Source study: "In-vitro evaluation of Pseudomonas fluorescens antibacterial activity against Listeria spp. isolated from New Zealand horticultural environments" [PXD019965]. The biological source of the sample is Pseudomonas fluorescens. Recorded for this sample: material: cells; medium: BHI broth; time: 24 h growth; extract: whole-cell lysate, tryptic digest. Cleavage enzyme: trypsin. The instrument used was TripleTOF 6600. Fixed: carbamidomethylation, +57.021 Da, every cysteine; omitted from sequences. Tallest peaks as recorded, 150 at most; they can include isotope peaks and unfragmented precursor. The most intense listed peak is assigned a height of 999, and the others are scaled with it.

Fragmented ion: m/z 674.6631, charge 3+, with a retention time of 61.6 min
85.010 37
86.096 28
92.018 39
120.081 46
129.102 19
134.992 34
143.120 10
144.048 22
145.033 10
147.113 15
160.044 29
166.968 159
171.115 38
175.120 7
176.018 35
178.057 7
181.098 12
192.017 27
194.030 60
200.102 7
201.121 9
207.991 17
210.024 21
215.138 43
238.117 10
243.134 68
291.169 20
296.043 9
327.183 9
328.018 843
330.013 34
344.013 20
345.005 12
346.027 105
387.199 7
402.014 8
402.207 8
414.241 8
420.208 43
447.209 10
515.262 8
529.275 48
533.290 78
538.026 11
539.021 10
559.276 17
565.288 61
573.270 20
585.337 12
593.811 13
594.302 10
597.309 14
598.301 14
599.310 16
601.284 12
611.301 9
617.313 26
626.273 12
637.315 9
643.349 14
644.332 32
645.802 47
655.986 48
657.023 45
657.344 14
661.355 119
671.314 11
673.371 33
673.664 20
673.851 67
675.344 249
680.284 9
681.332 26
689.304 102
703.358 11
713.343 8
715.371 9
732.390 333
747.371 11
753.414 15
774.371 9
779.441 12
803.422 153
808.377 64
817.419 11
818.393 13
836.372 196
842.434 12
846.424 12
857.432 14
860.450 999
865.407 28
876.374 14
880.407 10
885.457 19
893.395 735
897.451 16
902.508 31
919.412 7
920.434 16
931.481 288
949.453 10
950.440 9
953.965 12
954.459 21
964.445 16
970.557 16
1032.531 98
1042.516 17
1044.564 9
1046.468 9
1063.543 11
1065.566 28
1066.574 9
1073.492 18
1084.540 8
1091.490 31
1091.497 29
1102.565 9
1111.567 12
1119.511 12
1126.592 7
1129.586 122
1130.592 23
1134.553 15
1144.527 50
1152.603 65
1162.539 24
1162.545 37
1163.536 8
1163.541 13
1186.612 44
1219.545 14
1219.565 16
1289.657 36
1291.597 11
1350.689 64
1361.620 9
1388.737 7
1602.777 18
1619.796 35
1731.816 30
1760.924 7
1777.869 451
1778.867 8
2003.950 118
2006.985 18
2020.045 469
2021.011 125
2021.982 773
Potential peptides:
- SRGLDCFGPTAGAAQLEGSK	99%
Calculated mass: 2020.9636 Da
Explained intensity: 54%
Bond coverage: 15 of 19
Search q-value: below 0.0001
Measured neutral mass: 2020.967 Da
Residues whose order the peaks leave open: S1-L4, G18-S19
Marked peaks: y1 (147.113), y3 (291.169), y4 (420.208), y5 (533.290), y6 (661.355), y7 (732.390), y8 (803.422), y9 (860.450), y10 (931.481), y11 (1032.531), y12 (1129.586), y12²⁺ (565.288), y13 (1186.612), y13²⁺ (593.811), y15²⁺ (747.371), b4 (414.241), b5 (529.275), b6 (689.304), b7 (836.372), b8 (893.395), b8²⁺ (447.209), b10 (1091.497), b11 (1162.539), b12 (1219.545), b13²⁺ (645.802), b14 (1361.620), b16 (1602.777), b17 (1731.816), y1-H2O (129.102), y4-H2O (402.207), y6-H2O (643.349), y6-NH3 (644.332), y7-NH3 (715.371), y9-H2O (842.434), y12-H2O (1111.567), b8-NH3 (876.374), b10-H2O (1073.492), b11-H2O (1144.527), b12-H2O²⁺ (601.284), a7 (808.377), prec (2021.982), internal-GL-CO (143.120), internal-GL (171.115), internal-AQ (200.102), internal-LE-CO (215.138), internal-LE (243.134), imm. L/I (86.096), imm. F (120.081), y12+i (1130.592), b11+i (1163.536), b11+i (1163.541)